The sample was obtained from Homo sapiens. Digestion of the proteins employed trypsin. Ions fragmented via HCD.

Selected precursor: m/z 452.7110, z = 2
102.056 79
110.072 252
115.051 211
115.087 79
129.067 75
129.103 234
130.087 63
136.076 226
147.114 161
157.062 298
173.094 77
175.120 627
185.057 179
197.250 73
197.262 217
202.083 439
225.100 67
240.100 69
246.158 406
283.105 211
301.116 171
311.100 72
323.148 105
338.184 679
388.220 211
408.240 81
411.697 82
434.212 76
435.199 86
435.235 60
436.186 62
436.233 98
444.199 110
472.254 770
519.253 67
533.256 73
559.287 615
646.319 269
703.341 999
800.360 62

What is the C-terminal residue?
Arginine, i.e. R.

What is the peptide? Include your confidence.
{"SNGSSPEAR": "99%"}

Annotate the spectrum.
102.056 imm E
175.120 y1
185.057 b2-NH3
202.083 b2
246.158 y2
444.199 parent-NH3²⁺
472.254 y4
559.287 y5
646.319 y6
703.341 y7
800.360 y8-NH3

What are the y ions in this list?
y1, y2, y4, y5, y6 and y7.

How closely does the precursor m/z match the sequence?
The calculated value is m/z 452.7096, and the resulting error is +3.1 ppm.

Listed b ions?
b2.